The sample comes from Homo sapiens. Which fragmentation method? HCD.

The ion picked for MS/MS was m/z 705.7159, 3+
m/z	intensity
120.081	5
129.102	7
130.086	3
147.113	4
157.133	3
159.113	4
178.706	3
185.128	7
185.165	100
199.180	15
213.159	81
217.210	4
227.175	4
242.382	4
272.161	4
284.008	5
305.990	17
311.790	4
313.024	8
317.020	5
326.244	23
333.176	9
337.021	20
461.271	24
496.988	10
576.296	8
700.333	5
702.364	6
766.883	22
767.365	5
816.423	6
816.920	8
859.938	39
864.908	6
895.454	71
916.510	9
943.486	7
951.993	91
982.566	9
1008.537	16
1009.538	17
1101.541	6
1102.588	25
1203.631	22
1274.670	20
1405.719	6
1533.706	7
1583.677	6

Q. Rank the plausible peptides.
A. VLLASVEEATWNLLDKGEK (almost certain)

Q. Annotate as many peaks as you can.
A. y1-H2O (129.102), y1-NH3 (130.086), y1 (147.113), internal LA-CO (157.133), internal LA (185.128), a2 (185.165), internal LL-CO (199.180), b2 (213.159), internal LL (227.175), internal LAS (272.161), b3 (326.244), y3 (333.176), y4 (461.271), y5 (576.296), y12²⁺ (702.364), y13²⁺ (766.883), y14²⁺ (816.423), y14²⁺+i (816.920), y15²⁺ (859.938), y16²⁺ (895.454), y8 (916.510), y17-NH3²⁺ (943.486), y17²⁺ (951.993), y18²⁺ (1008.537), y9 (1102.588), y10 (1203.631), y11 (1274.670)

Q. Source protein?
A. Catenin alpha-3 (CTNNA3, Q9UI47), residues 57 to 75.

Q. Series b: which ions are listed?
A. b2 and b3.

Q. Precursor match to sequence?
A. Theory gives m/z 705.7159; the error is then 0.0 ppm.

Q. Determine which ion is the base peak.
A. What appears at m/z 185.165 is a2, namely the first 2 residues (VL), charge 1+, minus CO.